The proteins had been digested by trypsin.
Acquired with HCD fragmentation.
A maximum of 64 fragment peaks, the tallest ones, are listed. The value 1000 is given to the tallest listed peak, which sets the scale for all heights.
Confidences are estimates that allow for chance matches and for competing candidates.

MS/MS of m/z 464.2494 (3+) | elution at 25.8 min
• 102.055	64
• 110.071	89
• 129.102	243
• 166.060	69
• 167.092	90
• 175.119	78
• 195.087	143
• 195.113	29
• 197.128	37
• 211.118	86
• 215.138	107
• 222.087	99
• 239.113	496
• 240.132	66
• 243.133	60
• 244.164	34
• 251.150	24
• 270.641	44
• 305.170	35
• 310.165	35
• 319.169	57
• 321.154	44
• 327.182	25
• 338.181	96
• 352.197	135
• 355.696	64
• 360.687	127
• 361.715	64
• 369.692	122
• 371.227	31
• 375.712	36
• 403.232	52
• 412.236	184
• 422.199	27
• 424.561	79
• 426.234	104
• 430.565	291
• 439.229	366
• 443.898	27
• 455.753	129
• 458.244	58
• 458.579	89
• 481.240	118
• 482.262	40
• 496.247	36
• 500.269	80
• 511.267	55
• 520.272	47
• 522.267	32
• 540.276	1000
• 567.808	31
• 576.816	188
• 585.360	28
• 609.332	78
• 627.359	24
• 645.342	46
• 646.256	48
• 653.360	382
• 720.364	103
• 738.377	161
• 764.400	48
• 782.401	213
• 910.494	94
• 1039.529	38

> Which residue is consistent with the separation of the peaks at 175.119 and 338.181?
The difference is 163.062, which corresponds to tyrosine (Y), residue mass 163.063.

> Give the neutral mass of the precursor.
A neutral mass of 1389.726 Da follows from (m/z − 1.00728) × 3.

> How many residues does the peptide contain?
11 residues long.

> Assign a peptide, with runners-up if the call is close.
THLEKEITTYR (99%)

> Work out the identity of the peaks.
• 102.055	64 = imm(E)
• 110.071	89 = imm(H)
• 129.102	243 = ?
• 166.060	69 = ?
• 167.092	90 = ?
• 175.119	78 = y1
• 195.087	143 = ?
• 195.113	29 = ?
• 197.128	37 = int(IT-H2O)
• 211.118	86 = a2
• 215.138	107 = int(IT)
• 222.087	99 = ?
• 239.113	496 = b2
• 240.132	66 = ?
• 243.133	60 = int(LE)
• 244.164	34 = ?
• 251.150	24 = int(HL)
• 270.641	44 = y4²⁺
• 305.170	35 = b5²⁺
• 310.165	35 = ?
• 319.169	57 = ?
• 321.154	44 = y2-NH3
• 327.182	25 = y5²⁺
• 338.181	96 = y2
• 352.197	135 = b3
• 355.696	64 = ?
• 360.687	127 = b6-H2O²⁺
• 361.715	64 = ?
• 369.692	122 = b6²⁺
• 371.227	31 = int(LEK)
• 375.712	36 = ?
• 403.232	52 = ?
• 412.236	184 = ?
• 422.199	27 = y3-NH3
• 424.561	79 = ?
• 426.234	104 = b7²⁺
• 430.565	291 = y10³⁺
• 439.229	366 = y3
• 443.898	27 = ?
• 455.753	129 = y7²⁺
• 458.244	58 = prec-H2O³⁺
• 458.579	89 = prec-H2O³⁺ isotope
• 481.240	118 = b4
• 482.262	40 = ?
• 496.247	36 = ?
• 500.269	80 = int(LEKE)
• 511.267	55 = y8-H2O²⁺
• 520.272	47 = y8²⁺
• 522.267	32 = y4-H2O
• 540.276	1000 = y4
• 567.808	31 = y9-H2O²⁺
• 576.816	188 = y9²⁺
• 585.360	28 = ?
• 609.332	78 = b5
• 627.359	24 = ?
• 645.342	46 = y10²⁺
• 646.256	48 = ?
• 653.360	382 = y5
• 720.364	103 = b6-H2O
• 738.377	161 = b6
• 764.400	48 = y6-H2O
• 782.401	213 = y6
• 910.494	94 = y7
• 1039.529	38 = y8